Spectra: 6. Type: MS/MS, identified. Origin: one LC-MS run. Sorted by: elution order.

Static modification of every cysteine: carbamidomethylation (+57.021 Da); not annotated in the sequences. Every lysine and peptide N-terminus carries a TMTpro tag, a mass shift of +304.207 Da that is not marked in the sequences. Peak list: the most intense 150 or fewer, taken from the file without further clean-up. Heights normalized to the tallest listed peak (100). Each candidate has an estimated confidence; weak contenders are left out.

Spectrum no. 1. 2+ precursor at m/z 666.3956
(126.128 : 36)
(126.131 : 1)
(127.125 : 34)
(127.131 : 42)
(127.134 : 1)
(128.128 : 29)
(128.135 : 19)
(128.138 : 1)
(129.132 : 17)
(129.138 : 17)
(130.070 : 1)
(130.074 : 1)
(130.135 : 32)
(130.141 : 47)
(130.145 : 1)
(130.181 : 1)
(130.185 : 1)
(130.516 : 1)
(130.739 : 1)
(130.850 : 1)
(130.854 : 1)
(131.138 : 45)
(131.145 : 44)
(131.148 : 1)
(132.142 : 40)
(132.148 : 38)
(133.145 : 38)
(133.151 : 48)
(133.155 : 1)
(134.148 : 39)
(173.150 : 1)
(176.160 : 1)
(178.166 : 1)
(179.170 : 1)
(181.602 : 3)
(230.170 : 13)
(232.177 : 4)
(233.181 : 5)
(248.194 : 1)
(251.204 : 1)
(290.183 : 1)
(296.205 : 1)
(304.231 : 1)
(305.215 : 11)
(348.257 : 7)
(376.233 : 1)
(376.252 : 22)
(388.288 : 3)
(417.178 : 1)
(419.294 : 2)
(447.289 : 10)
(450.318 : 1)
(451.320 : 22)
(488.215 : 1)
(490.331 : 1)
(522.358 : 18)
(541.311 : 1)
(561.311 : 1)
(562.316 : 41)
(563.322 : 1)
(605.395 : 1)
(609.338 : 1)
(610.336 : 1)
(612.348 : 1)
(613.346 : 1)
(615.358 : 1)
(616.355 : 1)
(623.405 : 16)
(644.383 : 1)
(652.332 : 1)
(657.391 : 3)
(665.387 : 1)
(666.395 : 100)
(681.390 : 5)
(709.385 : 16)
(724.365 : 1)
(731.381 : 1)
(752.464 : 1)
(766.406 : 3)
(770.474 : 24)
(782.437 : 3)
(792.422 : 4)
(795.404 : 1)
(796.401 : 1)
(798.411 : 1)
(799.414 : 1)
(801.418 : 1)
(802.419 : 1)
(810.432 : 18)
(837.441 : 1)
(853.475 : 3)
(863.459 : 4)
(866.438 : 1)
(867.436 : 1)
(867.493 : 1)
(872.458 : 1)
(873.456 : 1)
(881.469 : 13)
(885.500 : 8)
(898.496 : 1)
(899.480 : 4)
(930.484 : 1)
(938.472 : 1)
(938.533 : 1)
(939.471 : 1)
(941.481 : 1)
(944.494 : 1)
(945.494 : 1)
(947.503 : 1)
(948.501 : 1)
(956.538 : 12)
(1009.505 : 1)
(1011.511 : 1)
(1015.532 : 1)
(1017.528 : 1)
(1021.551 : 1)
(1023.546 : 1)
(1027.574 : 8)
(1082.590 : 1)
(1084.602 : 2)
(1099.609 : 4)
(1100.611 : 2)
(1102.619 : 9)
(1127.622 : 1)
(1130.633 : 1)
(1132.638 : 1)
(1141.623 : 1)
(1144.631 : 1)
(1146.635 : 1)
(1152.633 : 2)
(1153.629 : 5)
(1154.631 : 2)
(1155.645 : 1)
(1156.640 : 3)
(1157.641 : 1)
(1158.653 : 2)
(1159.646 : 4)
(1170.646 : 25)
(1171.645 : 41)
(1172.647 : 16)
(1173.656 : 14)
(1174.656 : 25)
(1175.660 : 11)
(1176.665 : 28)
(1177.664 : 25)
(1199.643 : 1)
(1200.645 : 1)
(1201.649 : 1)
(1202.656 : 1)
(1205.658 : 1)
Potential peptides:
1. AADFTAK [0.99]
Formula: C48[13C]14H100N10[15N]4O17 | Calculated monoisotopic mass: 1330.7742 Da | Precursor error: +1.8 ppm | Bonds covered: 6 of 6
Fragment assignments:
mz,ion
666.395,parent 2+
133.151,reporter
130.141,reporter
131.138,reporter
131.145,reporter
127.131,reporter
562.316,b3
132.142,reporter
134.148,reporter
133.145,reporter
132.148,reporter
126.128,reporter
127.125,reporter
130.135,reporter
128.128,reporter
770.474,y4
376.252,b1
451.320,y1
128.135,reporter
810.432,b5
522.358,y2
129.138,reporter
129.132,reporter
623.405,y3
709.385,b4
881.469,b6
956.538,y6
305.215,whole tag
447.289,b2
885.500,y5
348.257,a1
681.390,a4
863.459,b6-H2O
792.422,b5-H2O
782.437,a5
657.391,parent-H2O 2+
853.475,a6
419.294,a2
752.464,y4-H2O
605.395,y3-H2O
867.493,y5-H2O
128.138,reporter
130.145,reporter
133.155,reporter
938.533,y6-H2O
131.148,reporter
126.131,reporter
127.134,reporter
563.322,b3 isotope

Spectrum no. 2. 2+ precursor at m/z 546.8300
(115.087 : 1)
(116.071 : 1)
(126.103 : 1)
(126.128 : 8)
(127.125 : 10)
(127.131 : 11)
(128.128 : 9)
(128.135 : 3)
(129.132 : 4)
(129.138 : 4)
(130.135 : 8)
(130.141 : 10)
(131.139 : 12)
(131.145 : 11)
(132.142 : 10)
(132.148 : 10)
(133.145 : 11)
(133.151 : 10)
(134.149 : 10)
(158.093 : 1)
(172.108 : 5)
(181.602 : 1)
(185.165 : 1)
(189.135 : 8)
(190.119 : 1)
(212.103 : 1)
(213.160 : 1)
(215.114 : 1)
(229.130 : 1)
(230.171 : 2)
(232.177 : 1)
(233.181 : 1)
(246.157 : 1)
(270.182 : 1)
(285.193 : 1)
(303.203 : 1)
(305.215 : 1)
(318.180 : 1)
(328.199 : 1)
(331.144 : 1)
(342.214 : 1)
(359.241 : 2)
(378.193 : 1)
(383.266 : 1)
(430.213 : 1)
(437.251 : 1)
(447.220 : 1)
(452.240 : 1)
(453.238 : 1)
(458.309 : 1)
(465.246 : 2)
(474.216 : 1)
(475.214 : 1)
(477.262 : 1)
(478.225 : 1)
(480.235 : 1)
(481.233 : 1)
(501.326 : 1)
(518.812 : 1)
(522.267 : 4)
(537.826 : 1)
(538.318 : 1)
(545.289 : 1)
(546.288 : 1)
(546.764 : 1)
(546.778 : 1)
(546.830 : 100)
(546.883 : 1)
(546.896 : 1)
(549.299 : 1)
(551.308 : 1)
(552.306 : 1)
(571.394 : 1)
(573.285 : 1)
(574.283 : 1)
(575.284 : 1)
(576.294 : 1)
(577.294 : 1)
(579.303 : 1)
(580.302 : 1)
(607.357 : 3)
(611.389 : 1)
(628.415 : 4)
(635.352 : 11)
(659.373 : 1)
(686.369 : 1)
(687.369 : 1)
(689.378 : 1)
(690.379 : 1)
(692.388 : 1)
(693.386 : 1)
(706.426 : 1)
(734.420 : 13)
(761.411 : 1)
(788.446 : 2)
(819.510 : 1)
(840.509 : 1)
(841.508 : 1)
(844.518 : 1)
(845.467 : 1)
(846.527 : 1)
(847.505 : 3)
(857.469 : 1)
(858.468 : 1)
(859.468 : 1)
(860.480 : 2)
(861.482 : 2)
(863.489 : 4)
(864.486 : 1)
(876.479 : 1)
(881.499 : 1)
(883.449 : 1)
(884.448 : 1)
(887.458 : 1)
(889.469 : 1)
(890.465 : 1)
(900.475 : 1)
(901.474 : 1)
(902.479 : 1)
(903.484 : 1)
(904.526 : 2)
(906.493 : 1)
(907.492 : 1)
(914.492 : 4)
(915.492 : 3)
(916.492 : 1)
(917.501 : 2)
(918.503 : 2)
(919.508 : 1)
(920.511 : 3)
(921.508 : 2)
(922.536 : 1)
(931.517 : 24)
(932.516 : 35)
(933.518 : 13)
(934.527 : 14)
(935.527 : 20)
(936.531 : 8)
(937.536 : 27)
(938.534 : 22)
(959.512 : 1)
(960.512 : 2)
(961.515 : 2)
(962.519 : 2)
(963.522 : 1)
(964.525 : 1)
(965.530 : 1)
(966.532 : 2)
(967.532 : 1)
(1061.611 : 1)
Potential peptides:
1. CGLVIGR[Methyl] [0.90]
Formula: C41[13C]7H86N12[15N]2O12S | Calculated monoisotopic mass: 1091.6446 Da | Precursor error: +0.8 ppm | Bonds covered: 6 of 6
Fragment assignments:
mz,ion
546.830,parent 2+
734.420,b4
131.139,reporter
635.352,b3
127.131,reporter
133.145,reporter
131.145,reporter
130.141,reporter
132.148,reporter
132.142,reporter
133.151,reporter
134.149,reporter
127.125,reporter
128.128,reporter
130.135,reporter
189.135,y1
126.128,reporter
172.108,y1-NH3
628.415,y6
522.267,b2
129.138,reporter
129.132,reporter
128.135,reporter
847.505,b5
607.357,a3
904.526,b6
465.246,b1
359.241,y3
706.426,a4
246.157,y2
458.309,y4
270.182,GLV internal
305.215,whole tag
571.394,y5
437.251,a1
537.826,parent-H2O 2+
342.214,y3-NH3
611.389,y6-NH3
538.318,parent-NH3 2+
383.266,GLVI internal
819.510,a5
229.130,y2-NH3

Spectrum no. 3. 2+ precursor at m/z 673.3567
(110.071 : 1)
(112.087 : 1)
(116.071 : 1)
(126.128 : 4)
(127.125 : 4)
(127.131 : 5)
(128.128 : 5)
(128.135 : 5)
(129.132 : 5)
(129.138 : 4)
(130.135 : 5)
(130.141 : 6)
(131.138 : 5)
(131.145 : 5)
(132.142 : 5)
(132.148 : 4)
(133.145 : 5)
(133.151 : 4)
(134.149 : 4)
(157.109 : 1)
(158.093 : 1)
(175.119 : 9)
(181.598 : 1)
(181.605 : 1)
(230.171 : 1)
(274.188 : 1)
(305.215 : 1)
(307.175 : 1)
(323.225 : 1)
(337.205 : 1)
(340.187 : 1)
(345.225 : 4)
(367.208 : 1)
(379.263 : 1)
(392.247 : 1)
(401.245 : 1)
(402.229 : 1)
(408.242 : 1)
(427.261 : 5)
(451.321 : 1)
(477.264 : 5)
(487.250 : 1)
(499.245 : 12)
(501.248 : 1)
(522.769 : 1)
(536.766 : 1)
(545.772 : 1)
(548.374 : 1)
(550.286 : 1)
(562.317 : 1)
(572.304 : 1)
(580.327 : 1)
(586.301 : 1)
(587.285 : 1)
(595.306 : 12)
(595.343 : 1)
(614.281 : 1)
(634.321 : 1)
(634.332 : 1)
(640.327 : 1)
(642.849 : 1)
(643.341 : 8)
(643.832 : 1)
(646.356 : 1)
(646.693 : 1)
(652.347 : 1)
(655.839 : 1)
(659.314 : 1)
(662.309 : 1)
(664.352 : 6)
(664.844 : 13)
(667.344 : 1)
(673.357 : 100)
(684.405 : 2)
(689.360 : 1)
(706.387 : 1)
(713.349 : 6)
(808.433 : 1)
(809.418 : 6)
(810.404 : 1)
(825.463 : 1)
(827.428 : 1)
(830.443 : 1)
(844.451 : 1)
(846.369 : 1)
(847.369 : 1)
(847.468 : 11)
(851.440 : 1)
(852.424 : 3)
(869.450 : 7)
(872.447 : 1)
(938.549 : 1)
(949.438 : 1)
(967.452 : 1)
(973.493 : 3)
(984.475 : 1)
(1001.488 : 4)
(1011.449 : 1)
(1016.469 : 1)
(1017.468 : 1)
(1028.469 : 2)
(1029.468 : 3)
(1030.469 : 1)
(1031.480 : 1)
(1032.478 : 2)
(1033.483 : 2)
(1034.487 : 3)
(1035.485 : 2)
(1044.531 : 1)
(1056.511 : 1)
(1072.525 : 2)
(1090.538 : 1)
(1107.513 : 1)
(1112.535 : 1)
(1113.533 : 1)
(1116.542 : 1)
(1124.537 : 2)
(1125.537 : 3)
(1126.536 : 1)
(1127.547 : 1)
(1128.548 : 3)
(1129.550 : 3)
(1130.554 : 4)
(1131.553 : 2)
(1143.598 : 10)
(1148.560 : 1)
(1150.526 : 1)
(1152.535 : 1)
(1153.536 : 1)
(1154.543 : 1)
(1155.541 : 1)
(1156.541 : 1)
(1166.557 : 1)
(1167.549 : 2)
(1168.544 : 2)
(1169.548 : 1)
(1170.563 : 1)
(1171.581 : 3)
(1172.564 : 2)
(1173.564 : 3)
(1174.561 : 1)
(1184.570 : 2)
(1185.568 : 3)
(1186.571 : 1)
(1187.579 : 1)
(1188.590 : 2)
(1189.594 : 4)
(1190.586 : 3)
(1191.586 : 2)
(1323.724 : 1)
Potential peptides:
1. GDYPLEAVR + a sodium ion in place of a proton (+21.982 Da) (site open) [0.90]
Fragment assignments:
mz,ion
673.357,parent 2+
664.844,parent-NH3 2+
499.245,b2
847.468,y7
175.119,y1
664.352,parent-H2O 2+
130.141,reporter
128.135,reporter
131.145,reporter
129.132,reporter
128.128,reporter
133.145,reporter
127.131,reporter
130.135,reporter
131.138,reporter
132.142,reporter
134.149,reporter
1001.488,b6
345.225,y3
132.148,reporter
127.125,reporter
129.138,reporter
133.151,reporter
126.128,reporter
973.493,a6
684.405,y6
1072.525,b7
1044.531,a7
844.451,a5
305.215,whole tag
662.309,b3
274.188,y2
967.452,y8-NH3
158.093,y1-NH3
830.443,y7-NH3
340.187,PLE internal
872.447,b5
984.475,y8
157.109,y1-H2O
112.087,imm R-NH3

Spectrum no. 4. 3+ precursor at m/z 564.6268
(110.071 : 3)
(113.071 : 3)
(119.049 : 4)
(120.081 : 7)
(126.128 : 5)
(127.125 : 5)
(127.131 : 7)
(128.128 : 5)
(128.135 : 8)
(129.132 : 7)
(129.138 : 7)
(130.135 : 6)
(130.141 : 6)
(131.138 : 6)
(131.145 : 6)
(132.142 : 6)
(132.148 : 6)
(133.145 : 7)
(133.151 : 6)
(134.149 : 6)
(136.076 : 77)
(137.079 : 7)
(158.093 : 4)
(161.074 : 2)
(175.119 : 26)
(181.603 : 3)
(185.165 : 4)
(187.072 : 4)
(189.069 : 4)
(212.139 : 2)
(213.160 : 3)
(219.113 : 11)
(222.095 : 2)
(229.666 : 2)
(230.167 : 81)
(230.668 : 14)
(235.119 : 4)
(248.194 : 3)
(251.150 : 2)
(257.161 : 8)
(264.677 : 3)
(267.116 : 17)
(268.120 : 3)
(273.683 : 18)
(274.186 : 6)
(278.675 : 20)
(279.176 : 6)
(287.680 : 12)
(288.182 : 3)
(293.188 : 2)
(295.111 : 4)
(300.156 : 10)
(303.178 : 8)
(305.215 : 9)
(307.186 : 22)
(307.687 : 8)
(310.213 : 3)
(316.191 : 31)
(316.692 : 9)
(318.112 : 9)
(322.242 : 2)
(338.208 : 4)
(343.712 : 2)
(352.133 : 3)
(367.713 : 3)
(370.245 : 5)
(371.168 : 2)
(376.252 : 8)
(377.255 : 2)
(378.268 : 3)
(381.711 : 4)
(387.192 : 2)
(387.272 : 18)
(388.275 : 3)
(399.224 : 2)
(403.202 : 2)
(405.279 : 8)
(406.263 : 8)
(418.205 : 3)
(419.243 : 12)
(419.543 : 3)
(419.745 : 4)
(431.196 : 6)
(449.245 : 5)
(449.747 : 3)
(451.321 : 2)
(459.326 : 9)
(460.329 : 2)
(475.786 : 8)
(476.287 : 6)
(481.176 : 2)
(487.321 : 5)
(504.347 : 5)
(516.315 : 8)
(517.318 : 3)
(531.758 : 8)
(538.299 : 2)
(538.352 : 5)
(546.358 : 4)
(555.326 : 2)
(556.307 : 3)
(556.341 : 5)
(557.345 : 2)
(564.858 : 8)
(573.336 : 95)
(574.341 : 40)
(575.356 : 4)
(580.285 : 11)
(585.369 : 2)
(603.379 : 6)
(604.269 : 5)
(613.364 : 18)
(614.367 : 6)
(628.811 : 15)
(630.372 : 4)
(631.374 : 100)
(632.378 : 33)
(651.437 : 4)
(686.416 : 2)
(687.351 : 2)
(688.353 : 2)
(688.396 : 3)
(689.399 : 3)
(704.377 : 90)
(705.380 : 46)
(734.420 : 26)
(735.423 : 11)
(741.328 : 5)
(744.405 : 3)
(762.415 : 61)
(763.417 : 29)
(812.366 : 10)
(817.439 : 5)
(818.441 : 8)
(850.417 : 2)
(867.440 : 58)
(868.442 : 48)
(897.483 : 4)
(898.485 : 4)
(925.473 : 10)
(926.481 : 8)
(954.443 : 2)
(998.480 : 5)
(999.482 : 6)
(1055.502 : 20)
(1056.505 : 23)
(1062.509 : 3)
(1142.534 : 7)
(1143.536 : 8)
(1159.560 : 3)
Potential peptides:
1. MISGMYMGELVR with an M+1 precursor [0.99]
Formula: C67[13C]7H124N16[15N]2O20S3 | Calculated monoisotopic mass: 1689.8577 Da | Bonds covered: 9 of 11
Fragment assignments:
mz,ion
573.336,y5
704.377,y6
136.076,imm Y
867.440,y7
868.442,y7 isotope
705.380,y6 isotope
574.341,y5 isotope
175.119,y1
1056.505,y9 isotope
1055.502,y9
387.272,y3
300.156,GEL internal
318.112,MGE internal
305.215,whole tag
257.161,y2-NH3
516.315,y4
1143.536,y10 isotope
128.135,reporter
137.079,imm Y isotope
133.145,reporter
129.138,reporter
129.132,reporter
127.131,reporter
1142.534,y10
999.482,y8 isotope
130.141,reporter
132.142,reporter
132.148,reporter
134.149,reporter
431.196,MGEL internal
130.135,reporter
131.138,reporter
131.145,reporter
133.151,reporter
998.480,y8
128.128,reporter
127.125,reporter
126.128,reporter
370.245,y3-NH3
158.093,y1-NH3
388.275,y3 isotope
352.133,GMY internal
556.307,y5-NH3
517.318,y4 isotope
399.224,GELV internal
481.176,YMGE internal
687.351,y6-NH3
555.326,y5-H2O
850.417,y7-NH3
688.353,y6-NH3 isotope

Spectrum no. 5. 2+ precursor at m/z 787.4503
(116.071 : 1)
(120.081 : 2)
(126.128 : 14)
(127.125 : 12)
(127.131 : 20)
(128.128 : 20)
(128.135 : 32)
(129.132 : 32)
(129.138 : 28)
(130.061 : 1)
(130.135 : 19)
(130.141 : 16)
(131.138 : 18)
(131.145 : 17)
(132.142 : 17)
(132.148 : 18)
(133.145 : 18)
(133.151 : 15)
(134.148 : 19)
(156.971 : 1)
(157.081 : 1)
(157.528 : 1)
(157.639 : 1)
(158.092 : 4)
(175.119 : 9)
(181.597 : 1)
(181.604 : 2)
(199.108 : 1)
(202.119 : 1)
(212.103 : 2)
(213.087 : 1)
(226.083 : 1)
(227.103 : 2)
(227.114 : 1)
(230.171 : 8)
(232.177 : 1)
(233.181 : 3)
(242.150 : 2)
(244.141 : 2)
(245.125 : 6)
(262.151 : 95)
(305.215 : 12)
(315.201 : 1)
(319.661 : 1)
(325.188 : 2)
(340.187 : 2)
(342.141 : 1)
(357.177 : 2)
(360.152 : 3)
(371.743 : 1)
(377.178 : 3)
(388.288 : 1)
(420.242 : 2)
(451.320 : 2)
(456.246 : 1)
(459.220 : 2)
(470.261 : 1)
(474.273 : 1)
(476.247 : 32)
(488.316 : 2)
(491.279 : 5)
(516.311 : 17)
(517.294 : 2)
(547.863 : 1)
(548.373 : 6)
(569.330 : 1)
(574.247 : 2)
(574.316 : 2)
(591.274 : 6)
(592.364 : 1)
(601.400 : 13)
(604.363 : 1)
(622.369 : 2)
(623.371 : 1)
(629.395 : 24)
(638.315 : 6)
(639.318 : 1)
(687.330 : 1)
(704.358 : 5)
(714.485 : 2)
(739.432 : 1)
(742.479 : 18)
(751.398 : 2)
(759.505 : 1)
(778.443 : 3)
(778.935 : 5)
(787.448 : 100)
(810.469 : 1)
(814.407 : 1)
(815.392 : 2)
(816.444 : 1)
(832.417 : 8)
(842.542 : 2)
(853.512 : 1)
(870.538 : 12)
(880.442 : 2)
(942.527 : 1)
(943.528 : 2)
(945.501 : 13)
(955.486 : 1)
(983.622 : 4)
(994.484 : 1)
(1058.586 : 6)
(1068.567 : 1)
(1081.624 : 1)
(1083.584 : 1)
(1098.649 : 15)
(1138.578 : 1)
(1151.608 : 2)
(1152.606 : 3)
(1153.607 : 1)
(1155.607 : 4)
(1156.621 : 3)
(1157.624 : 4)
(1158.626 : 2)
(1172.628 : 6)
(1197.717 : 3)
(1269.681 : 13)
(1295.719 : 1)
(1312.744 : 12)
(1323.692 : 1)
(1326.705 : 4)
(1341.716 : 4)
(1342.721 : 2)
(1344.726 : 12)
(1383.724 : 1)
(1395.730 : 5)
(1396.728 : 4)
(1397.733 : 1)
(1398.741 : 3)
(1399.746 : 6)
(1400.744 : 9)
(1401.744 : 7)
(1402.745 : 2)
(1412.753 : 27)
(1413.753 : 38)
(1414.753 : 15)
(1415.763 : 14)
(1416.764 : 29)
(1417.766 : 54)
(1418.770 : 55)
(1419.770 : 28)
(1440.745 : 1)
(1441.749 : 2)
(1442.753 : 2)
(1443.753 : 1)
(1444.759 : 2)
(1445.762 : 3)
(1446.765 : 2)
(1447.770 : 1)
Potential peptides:
1. PNILQLDVDSR [0.99]
Formula: C62[13C]7H117N17[15N]2O22 | Calculated monoisotopic mass: 1572.8796 Da | Precursor error: +4.1 ppm | Bonds covered: 10 of 10
Fragment assignments:
mz,ion
787.448,parent 2+
262.151,y2
129.132,reporter
128.135,reporter
476.247,y4
129.138,reporter
629.395,b3
127.131,reporter
128.128,reporter
130.135,reporter
134.148,reporter
132.148,reporter
133.145,reporter
742.479,b4
131.138,reporter
132.142,reporter
131.145,reporter
516.311,b2
130.141,reporter
133.151,reporter
1098.649,b7
126.128,reporter
945.501,y8
601.400,a3
127.125,reporter
870.538,b5
1312.744,b9
305.215,whole tag
175.119,y1
832.417,y7
1058.586,y9
1172.628,y10
245.125,y2-NH3
591.274,y5
704.358,y6
778.935,parent-NH3 2+
1155.607,y10-NH3
983.622,b6
158.092,y1-NH3
377.178,y3
360.152,y3-NH3
778.443,parent-H2O 2+
1197.717,b8
574.247,y5-NH3
488.316,a2
815.392,y7-NH3
242.150,LQ internal
714.485,a4
459.220,y4-NH3
244.141,y2-H2O
842.542,a5
357.177,QLD internal
470.261,LQLD internal
1081.624,b7-NH3
814.407,y7-H2O
456.246,QLDV internal
1295.719,b9-NH3
853.512,b5-NH3
687.330,y6-NH3

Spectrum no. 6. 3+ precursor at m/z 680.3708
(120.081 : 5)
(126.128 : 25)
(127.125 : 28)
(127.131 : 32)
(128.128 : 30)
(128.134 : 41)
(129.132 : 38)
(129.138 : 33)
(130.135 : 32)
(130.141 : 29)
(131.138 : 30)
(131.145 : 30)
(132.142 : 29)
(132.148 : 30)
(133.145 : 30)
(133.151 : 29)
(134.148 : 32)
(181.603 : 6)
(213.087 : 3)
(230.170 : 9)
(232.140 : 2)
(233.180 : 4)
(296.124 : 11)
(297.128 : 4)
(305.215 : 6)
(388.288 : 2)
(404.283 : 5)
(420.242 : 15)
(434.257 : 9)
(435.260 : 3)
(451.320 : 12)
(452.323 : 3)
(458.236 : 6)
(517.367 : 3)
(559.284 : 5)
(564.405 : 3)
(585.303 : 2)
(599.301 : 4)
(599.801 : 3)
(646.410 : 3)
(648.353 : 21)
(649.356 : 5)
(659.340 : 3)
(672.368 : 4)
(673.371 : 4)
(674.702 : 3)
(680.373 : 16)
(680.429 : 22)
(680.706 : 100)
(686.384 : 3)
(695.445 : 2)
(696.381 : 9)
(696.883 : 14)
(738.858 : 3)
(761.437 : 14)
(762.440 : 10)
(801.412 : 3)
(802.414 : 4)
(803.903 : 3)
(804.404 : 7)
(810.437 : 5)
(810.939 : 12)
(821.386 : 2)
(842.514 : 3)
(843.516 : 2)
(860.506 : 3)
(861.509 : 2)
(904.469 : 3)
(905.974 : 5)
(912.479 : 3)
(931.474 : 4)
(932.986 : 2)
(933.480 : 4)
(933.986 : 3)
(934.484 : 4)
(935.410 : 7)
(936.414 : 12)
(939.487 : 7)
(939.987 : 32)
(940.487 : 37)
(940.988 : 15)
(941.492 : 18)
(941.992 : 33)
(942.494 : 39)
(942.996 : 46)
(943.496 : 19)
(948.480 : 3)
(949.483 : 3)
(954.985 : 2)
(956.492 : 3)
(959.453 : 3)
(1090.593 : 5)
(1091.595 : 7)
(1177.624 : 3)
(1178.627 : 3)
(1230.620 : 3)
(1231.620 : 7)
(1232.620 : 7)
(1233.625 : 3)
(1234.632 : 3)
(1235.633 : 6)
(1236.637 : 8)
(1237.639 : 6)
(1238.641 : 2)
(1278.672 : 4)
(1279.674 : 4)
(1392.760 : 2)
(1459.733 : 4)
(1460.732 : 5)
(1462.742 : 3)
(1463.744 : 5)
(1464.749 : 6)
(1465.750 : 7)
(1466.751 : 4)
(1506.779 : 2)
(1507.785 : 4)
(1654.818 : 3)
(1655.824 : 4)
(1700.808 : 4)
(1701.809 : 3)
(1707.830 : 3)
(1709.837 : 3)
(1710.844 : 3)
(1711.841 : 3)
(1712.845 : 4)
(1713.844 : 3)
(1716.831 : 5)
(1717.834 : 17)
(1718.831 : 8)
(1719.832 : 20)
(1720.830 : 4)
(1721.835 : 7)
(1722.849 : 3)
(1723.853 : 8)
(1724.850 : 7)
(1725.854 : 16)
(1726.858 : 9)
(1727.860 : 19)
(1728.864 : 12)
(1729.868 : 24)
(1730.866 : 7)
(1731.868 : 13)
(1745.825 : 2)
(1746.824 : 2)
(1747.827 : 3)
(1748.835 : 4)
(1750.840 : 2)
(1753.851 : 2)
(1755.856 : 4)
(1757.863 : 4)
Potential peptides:
1. DIDITSPEFMIK with a sodium ion in place of a proton (+21.982 Da) (unlocalised) [0.90]
Fragment assignments:
mz,ion
128.134,reporter
129.132,reporter
129.138,reporter
130.135,reporter
134.148,reporter
127.131,reporter
128.128,reporter
132.148,reporter
131.138,reporter
133.145,reporter
131.145,reporter
130.141,reporter
132.142,reporter
133.151,reporter
127.125,reporter
126.128,reporter
648.353,b3
680.373,parent 3+
420.242,b1
696.883,y9 2+ isotope
761.437,b4
451.320,y1
762.440,b4 isotope
696.381,y9 2+
1091.595,y6 isotope
305.215,whole tag
120.081,imm F
1090.593,y6
810.437,y11 2+
649.356,b3 isotope
1279.674,y8 isotope
1278.672,y8
1507.785,y10 isotope
842.514,y4
1177.624,y7
452.323,y1 isotope
674.702,parent-NH3 3+
564.405,y2
1178.627,y7 isotope
695.445,y3
843.516,y4 isotope
1506.779,y10

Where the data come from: Sample organism: Mus musculus. The study develops a luminescence-based high-throughput assay for GLUT4 translocation and identifies a small-molecule insulin sensitizer that acts through Unc119 proteins, independently of PPAR. Proteomics samples were TMTpro 16-plex labelled, pooled and fractionated, so each run holds a mix of conditions. Reduction, alkylation, SP3 cleanup, trypsin/Lys-C digestion, TMTpro-16plex labelling, pooling, basic pH reverse-phase fractionation (24 fractions, 12 analysed), stage-tip desalting, LC-MS/MS on Orbitrap Eclipse. Experimental condition: multiplex: pooled TMTpro-16plex channels of mixed experimental conditions. Cleaved with trypsin. Instrument: Orbitrap Eclipse; fragmentation: HCD.